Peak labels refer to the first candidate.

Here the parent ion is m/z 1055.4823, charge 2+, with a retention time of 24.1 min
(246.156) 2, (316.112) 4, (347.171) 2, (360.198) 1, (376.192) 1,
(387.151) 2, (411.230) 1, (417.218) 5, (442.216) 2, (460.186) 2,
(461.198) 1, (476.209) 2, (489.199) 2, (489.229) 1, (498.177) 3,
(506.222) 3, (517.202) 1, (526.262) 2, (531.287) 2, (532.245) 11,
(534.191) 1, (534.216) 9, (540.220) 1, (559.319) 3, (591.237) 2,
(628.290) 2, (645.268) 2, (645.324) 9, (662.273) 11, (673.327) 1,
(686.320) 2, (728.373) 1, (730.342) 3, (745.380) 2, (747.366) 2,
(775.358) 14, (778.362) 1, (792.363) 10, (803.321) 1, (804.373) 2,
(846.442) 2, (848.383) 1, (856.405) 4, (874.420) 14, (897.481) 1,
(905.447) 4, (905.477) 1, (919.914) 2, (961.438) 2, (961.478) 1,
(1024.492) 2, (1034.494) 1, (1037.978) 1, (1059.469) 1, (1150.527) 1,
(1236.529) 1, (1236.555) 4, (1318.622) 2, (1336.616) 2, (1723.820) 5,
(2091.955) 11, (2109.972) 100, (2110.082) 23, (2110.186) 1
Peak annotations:
| m/z | ion |
|---|---|
| 2109.972 | parent |
| 775.358 | b(7) |
| 874.420 | b(8) |
| 662.273 | b(6) |
| 532.245 | y(5) |
| 792.363 | y(7) |
| 645.324 | y(6) |
| 534.216 | b(5) |
| 1723.820 | y(15) |
| 417.218 | y(4) |
| 1236.555 | y(11) |
| 316.112 | b(3) |
| 905.447 | y(8) |
| 856.405 | b(8)-H2O |
| 506.222 | a(5) |
| 1318.622 | b(12) |
| 347.171 | int AFQ |
| 246.156 | y(2) |
| 387.151 | b(4) |
| 747.366 | a(7) |
| 1034.494 | y(9) |
| 360.198 | y(3) |
| 1059.469 | b(10)-NH3 |
Candidates, best first: {"AEDAFQLVSDELM(ox)LDGNAR": "90%"}
Modifications: oxidation on M13 | Elemental formula: C88H140N24O34S | Monoisotopic mass: 2108.9684 Da | Error: -8.7 ppm | Organism: Akkermansia muciniphila

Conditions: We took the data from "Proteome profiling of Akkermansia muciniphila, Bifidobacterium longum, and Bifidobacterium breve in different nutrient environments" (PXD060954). Species: Akkermansia muciniphila ATCC BAA-835. Recorded for this sample: strain: ATCC BAA-835; treatment: monoculture; medium: BHI base medium; material: cell pellet; time: 24 h. Protein digestion was performed with trypsin. These spectra were measured on timsTOF Pro.